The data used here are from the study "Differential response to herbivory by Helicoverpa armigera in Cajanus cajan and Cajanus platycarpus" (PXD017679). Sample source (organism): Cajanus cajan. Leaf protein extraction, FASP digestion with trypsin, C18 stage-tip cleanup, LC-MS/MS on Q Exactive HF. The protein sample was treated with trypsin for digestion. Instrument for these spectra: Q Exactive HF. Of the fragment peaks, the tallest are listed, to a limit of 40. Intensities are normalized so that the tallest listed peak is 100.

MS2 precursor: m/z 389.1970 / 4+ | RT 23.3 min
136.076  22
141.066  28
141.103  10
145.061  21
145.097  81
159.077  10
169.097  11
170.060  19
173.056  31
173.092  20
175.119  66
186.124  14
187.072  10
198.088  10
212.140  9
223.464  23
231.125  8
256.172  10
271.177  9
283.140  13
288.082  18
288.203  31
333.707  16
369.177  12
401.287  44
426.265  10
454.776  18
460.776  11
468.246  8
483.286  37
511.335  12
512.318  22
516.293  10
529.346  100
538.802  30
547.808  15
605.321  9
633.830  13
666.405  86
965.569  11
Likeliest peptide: TADGDEGGK(+57.02)HQLIR (90%)
Modifications: carbamidomethylation on K9
Elemental formula: C63H104N22O24
Calculated monoisotopic mass: 1552.7594 Da
Precursor mass error: -0.3 ppm
Bond coverage: 12 of 13
Order not shown by the fragments: T1-A2
Ions assigned: y1 (175.12); y2 (288.20); y3 (401.29); y4 (529.35); y5 (666.41); y5++ (333.71); y6++ (426.27); y7++ (454.78); y8 (965.57); y8++ (483.29); y9++ (547.81); y10++ (605.32); y11++ (633.83); b2 (173.09); y2-NH3 (271.18); y4-H2O (511.34); y4-NH3 (512.32); y9-H2O++ (538.80); a2 (145.10); internal DG-CO (145.06); internal AD-CO (159.08); internal DG (173.06); internal AD (187.07); internal DGD (288.08)